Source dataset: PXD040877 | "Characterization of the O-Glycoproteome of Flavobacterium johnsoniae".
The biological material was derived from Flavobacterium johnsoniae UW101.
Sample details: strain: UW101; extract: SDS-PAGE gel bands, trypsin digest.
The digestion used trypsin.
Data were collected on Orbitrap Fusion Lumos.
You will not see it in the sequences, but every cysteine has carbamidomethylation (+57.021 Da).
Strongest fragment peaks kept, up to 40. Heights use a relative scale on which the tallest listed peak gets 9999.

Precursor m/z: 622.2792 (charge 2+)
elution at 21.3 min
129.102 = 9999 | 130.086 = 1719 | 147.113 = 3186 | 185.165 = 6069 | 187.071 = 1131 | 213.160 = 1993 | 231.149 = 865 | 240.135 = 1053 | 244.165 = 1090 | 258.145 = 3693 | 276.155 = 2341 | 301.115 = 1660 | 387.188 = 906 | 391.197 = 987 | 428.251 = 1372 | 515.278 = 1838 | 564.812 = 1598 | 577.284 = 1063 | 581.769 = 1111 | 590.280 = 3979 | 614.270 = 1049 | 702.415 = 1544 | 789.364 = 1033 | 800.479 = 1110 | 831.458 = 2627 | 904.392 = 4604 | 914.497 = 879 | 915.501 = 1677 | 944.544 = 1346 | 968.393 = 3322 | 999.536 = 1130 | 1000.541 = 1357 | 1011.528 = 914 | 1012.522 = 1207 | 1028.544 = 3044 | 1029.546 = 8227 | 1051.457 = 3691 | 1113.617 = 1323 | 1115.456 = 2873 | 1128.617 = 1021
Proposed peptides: {"KFDEM(+15.99)TAEEK": "99%"}
Formula: C52H82N12O21S
Precursor mass error: +0.0 ppm
From protein: Aminopeptidase (Fjoh_1152, A5FKT5)
Protein positions: 294-303
Species: Flavobacterium johnsoniae
Observed mass: 1242.544 Da
Order not fixed by the main ion series: F2-D3, E4-M5, T6-E8
Ions assigned:
y1-H2O 129.10
y1-NH3 130.09
y1 147.11
y2-H2O 258.15
y2 276.16
y3-H2O 387.19
b3 391.20
y5 577.28
p-CH4SO++ 590.28
y7-CH4SO 789.36
y8-CH4SO 904.39
b8 968.39
y9-CH4SO 1051.46
y9 1115.46
Likely also present: DANLEAENIKK, 2+, precursor 622.83. Ions: b2 187.07, b3 301.12, y6 702.42, y7 831.46, y8 944.54